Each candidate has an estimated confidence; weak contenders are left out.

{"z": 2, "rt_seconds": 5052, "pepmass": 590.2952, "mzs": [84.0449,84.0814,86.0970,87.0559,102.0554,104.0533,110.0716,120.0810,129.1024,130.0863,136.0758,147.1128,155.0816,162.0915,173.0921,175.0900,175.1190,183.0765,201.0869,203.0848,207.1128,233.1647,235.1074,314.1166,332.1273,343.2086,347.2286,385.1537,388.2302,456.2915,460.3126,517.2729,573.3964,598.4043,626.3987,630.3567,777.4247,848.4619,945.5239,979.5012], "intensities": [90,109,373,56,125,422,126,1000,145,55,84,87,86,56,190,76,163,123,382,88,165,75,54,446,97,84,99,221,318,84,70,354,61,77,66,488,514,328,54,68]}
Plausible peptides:
1) EAMAFLEGGVR [0.99]
Monoisotopic mass: 1178.5754 Da | Precursor mass error: +0.4 ppm | Bonds covered: 7 of 10 | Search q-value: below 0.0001
Ion assignments:
Imm-E-H2O: 84.0449
Imm-L/I: 86.0970
a1: 102.0554
Imm-M: 104.0533
Imm-F: 120.0810
a2: 173.0921
internal AM-CO: 175.0900
y1: 175.1190
b2-H2O: 183.0765
b2: 201.0869
internal AM: 203.0848
b3-H2O: 314.1166
b3: 332.1273
b4-H2O: 385.1537
y4: 388.2302
y5: 517.2729
y6: 630.3567
y7: 777.4247
y8: 848.4619
y9: 979.5012
Likely interfering peptide: FSNEELLSLK [z=2] - y1 147.1128, b2 235.1074, y3 347.2286, y4 460.3126, y5 573.3964, y8 945.5239

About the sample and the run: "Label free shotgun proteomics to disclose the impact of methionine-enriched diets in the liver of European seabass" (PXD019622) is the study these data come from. Sample species: Dicentrarchus labrax. Sample details: material: liver; time: 85 days of feeding. The proteins were cleaved with trypsin. The experiment used Q Exactive as its mass spectrometer.